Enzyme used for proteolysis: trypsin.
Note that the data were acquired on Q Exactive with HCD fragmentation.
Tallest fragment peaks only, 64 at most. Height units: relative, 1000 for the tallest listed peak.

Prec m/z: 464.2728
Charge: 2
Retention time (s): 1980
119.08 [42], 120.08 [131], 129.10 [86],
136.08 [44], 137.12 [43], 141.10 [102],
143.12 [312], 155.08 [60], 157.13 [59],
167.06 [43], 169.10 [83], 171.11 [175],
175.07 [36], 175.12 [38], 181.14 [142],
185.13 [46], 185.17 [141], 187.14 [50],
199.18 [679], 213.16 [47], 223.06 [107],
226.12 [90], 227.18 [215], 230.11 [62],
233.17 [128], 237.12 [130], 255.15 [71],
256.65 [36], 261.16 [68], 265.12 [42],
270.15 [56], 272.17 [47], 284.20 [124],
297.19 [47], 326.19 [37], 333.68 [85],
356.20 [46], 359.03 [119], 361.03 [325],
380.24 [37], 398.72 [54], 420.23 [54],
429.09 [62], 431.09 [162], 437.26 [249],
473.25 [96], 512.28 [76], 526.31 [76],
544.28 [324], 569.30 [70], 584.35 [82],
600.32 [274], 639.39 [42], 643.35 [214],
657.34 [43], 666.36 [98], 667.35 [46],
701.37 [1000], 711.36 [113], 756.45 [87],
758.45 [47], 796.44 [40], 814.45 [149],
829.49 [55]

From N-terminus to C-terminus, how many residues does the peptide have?
Its length is 8 residues.

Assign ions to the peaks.
136.08 -> immonium Y; 181.14 -> y1; 199.18 -> a2; 227.18 -> b2; 398.72 -> y7-H2O^2; 420.23 -> y4-NH3; 437.26 -> y4; 600.32 -> y5; 701.37 -> y6; 796.44 -> y7-H2O; 814.45 -> y7

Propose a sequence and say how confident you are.
LLTYNAAR(+6) [secure]

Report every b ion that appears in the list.
b2.